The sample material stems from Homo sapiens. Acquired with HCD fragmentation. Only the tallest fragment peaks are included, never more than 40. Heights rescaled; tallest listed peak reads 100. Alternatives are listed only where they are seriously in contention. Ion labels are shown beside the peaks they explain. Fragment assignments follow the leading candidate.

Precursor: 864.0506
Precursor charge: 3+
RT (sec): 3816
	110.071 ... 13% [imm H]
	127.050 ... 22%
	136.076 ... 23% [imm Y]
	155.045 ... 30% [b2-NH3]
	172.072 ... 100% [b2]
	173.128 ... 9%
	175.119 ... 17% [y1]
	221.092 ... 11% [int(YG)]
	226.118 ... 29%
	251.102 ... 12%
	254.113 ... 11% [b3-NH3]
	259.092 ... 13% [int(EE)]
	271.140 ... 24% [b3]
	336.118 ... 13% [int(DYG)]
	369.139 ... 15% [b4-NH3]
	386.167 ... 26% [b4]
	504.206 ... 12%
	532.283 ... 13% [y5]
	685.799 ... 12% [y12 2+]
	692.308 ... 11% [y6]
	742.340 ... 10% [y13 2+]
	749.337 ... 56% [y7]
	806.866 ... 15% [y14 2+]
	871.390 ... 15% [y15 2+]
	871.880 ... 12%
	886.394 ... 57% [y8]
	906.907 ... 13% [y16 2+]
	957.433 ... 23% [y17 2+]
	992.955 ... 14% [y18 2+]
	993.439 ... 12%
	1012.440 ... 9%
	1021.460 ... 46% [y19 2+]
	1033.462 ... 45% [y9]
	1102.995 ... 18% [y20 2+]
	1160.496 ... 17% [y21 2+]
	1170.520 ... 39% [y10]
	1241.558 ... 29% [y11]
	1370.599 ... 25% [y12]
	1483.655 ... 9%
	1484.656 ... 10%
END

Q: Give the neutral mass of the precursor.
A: That works out to 2589.130 Da: (m/z − 1.00728) × 3.

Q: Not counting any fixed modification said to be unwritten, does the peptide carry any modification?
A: Yes, this peptide carries carbamidomethylation on C19.

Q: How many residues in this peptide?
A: The peptide has 24 residues.

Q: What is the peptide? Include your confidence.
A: GNVDYGATAEELEAHFHGC[+57.0215]GSVNR (confidence 0.99)